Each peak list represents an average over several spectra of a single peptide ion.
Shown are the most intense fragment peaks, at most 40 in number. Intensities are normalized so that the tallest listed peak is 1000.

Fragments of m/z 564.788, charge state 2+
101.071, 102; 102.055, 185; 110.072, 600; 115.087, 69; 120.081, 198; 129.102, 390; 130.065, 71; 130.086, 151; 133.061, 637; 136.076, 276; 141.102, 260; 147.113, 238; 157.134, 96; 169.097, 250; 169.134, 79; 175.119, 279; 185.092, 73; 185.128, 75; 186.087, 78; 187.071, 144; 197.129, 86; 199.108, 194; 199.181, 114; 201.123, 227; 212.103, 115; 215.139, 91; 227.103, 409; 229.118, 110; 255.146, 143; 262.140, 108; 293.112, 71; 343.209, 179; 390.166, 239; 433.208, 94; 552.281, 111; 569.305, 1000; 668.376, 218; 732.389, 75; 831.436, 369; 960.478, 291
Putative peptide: APEYVPEAPR (near certain, 99%)
PTMs: none | Molecular formula: C51H77N13O16 | Calculated mass: 1127.5611 Da | Share of listed intensity explained: 45% | From protein: Ribonuclease E (rne, P21513) | Location: 1015-1024
What each peak is: y1 = 175.119; y3 = 343.209; y5 = 569.305; y6 = 668.376; y7 = 831.436; y8 = 960.478; b2 = 169.097; y2-NH3 = 255.146; y5-NH3 = 552.281; a2 = 141.102; internal-PEY = 390.166; imm E = 102.055; imm Y = 136.076

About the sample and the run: The sample originates from Escherichia coli. Note that fragmentation was by HCD.